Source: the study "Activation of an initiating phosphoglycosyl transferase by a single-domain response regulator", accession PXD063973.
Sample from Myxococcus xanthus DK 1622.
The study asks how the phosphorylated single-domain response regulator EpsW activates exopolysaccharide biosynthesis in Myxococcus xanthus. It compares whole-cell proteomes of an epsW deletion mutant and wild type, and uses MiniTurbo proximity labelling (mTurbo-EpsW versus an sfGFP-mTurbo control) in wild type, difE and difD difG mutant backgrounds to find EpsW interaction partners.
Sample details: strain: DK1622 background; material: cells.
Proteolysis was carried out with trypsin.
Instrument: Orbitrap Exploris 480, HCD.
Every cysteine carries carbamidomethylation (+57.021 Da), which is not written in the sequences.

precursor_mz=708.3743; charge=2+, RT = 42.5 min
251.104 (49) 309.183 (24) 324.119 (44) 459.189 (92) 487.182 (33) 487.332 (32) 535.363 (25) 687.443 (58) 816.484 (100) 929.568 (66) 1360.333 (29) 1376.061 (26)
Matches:
  (pyro)-QPDYLESLGGLLK (0.90)
Calculated monoisotopic mass: 1414.7344 Da
Precursor mass error: -0.2 ppm
Cleavages seen: 5 of 12
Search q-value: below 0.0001
Taxon: Myxococcus xanthus
Annotated peaks: 324.119 b3; 459.189 a4; 487.182 b4; 487.332 y5; 687.443 y7; 816.484 y8; 929.568 y9